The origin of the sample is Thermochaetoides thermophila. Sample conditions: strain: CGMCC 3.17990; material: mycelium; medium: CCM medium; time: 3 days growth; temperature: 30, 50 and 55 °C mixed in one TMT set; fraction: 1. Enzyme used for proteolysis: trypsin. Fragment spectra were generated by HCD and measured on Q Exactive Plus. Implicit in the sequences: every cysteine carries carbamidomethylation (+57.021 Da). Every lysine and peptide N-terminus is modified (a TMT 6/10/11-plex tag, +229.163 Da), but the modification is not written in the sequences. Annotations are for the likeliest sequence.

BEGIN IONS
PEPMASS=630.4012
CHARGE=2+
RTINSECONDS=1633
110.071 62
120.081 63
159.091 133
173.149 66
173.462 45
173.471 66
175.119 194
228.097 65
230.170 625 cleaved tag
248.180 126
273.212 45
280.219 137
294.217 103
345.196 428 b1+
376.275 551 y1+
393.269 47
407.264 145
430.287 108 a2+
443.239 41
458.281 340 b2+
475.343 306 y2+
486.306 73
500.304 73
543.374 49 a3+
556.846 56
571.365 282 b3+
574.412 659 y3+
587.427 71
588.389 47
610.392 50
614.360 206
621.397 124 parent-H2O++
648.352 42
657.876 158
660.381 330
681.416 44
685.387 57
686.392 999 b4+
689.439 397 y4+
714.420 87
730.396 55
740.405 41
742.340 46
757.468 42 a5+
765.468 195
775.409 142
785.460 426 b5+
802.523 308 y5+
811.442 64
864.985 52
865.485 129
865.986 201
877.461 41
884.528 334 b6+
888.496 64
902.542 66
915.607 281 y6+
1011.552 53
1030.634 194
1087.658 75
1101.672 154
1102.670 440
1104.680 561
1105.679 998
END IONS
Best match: DLLDVVK [99%]
Mods: only the fixed ones
Monoisotopic mass: 1258.7902 Da
Precursor mass error: -1.9 ppm
Bonds covered: 6 of 6
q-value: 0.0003
Species: Chaetomium thermophilum